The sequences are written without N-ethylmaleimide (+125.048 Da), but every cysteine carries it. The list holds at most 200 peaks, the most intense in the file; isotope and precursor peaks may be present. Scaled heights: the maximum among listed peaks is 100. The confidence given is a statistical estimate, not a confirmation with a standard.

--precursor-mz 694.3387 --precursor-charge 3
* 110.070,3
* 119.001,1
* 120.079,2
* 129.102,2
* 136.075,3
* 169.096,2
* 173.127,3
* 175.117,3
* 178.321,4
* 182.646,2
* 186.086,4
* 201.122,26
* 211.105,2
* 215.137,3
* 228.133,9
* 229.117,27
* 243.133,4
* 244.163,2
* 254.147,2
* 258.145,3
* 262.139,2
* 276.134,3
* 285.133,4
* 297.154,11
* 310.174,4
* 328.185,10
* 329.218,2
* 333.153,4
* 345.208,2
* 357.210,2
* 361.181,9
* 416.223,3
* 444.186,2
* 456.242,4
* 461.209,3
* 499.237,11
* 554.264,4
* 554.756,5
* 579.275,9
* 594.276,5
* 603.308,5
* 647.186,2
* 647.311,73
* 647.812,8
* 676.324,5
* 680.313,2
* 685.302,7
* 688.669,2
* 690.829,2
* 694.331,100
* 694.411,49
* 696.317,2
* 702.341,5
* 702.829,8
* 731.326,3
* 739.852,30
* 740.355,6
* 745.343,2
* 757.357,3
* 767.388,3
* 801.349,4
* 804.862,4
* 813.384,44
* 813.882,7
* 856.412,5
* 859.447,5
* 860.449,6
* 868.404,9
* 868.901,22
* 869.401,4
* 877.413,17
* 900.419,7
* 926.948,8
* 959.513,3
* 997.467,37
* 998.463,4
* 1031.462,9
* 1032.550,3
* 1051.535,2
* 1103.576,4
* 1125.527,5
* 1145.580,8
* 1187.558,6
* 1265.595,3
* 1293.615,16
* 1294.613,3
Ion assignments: 175.117 y1, 361.181 y3, 676.324 y6, 813.384 y7, 900.419 y8, 997.467 y9, 499.237 y9 2+, 1125.527 y10, 1293.615 y12, 647.311 y12 2+, 739.852 y14 2+, 877.413 y16 2+, 926.948 y17 2+, 229.117 b2, 328.185 b3, 456.242 b4, 603.308 b5, 554.264 y10-H2O 2+, 554.756 y10-NH3 2+, 702.341 y13-H2O 2+, 702.829 y13-NH3 2+, 804.862 y15-NH3 2+, 868.901 y16-NH3 2+, 211.105 b2-H2O, 310.174 b3-H2O, 201.122 a2, 688.669 parent-NH3 3+, 169.096 int(PA), 186.086 int(GQ), 228.133 int(VQ), 276.134 int(QF), 297.154 int(QPA), 333.153 int(QFG), 110.070 H immonium, 120.079 F immonium, 647.812 y12 2+ iso1, 740.355 y14 2+ iso1, 869.401 y16-NH3 2+ iso1, 998.463 y9 iso1, 1294.613 y12 iso1
Shortlist: {"DLVQFGQPAQPSHSLDGER": "99%"}
Mass error: -1.5 ppm
Explained intensity: 59%
Bond coverage: 12 of 18
Protein match: RNA ligase (FGENESH: predicted gene_10.141, A0A0K3CKH5)
Protein positions: 21-39
Neutral mass: 2079.994 Da

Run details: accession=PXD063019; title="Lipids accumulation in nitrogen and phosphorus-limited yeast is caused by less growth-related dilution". Species listed for the study: Yarrowia lipolytica and Rhodotorula toruloides. Conditions of this sample: strain: IFO0880; material: cells; method: label-free data-dependent acquisition, Orbitrap Fusion Lumos. Enzyme: trypsin. Fragmented using HCD.